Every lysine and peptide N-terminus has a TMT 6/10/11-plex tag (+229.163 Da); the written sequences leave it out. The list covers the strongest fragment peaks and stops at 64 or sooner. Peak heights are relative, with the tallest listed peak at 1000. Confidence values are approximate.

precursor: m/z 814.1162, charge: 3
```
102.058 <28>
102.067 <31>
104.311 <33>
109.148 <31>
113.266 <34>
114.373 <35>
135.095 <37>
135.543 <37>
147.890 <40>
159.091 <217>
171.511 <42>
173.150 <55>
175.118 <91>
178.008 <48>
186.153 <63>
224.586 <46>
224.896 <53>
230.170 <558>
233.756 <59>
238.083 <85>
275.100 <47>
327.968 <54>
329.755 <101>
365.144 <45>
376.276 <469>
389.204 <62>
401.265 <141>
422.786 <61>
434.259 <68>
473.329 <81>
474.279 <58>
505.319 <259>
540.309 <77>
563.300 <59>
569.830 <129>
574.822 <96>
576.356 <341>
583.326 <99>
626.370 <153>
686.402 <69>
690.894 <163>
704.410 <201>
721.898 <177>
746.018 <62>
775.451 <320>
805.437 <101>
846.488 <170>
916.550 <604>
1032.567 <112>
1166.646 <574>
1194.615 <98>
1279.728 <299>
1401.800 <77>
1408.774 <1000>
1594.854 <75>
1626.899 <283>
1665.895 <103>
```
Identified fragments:
Imm-W	159.091
tag ion	230.170
y1	376.276
b3++	401.265
y2	505.319
b5++	540.309
b6-H2O++	574.822
y3	576.356
y4-H2O	686.402
y4	704.410
y5	775.451
y6	846.488
b4	916.550
y7	1032.567
b6	1166.646
b7	1279.728
b8	1408.774
b9	1594.854
b10	1665.895
Peptide call: KVDDYSLEWAAQAEK - 0.99
PTMs: only the fixed ones | Monoisotopic mass: 2439.3254 Da | Bonds covered: 12 of 14 | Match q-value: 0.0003 | From protein: DNA-directed RNA polymerase subunit (POLR1A, A0A8C0MQB4) | Residues: 1137-1151 | Protein's organism: Canis lupus | Residues the ladder does not order: K1-D3

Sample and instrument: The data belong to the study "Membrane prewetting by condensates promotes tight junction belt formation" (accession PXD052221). Sample origin: Canis lupus familiaris. Recorded for this sample: strain: MDCK-II. Enzyme used for proteolysis: trypsin. Note that the instrument was Orbitrap Fusion Lumos.